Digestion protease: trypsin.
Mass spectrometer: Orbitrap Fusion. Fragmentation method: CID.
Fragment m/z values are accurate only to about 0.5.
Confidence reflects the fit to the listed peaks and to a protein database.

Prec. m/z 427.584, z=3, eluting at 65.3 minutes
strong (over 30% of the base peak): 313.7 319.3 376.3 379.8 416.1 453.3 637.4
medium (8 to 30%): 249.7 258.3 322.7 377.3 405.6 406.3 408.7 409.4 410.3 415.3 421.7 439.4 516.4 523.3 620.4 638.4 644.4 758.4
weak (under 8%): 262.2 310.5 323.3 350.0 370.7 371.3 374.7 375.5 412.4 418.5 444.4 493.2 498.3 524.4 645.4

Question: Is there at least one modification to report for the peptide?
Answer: Yes: a TMT 6/10/11-plex tag on the N-terminus and a TMT 6/10/11-plex tag on K7.

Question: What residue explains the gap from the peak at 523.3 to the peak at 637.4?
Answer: The residue matching the gap of 114.1 is asparagine (N), residue mass 114.0.

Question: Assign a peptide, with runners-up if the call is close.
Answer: {"(tmt)-GQTQNFK(tmt)": 0.99}

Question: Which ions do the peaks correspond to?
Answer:
262.2 → y2++
313.7 → b4-H2O++
319.3 → y3++
322.7 → b4++
370.7 → b5-H2O++
376.3 → y1
377.3 → y1 isotope
379.8 → b5++
415.3 → b2
421.7 → parent-H2O+++
444.4 → b6-H2O++
453.3 → b6++
516.4 → b3
523.3 → y2
524.4 → y2 isotope
620.4 → y3-NH3
637.4 → y3
638.4 → y3 isotope
644.4 → b4
645.4 → b4 isotope
758.4 → b5

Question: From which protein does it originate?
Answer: Cystine/glutamate transporter (SLC7A11, Q9UPY5), residues 216 to 222.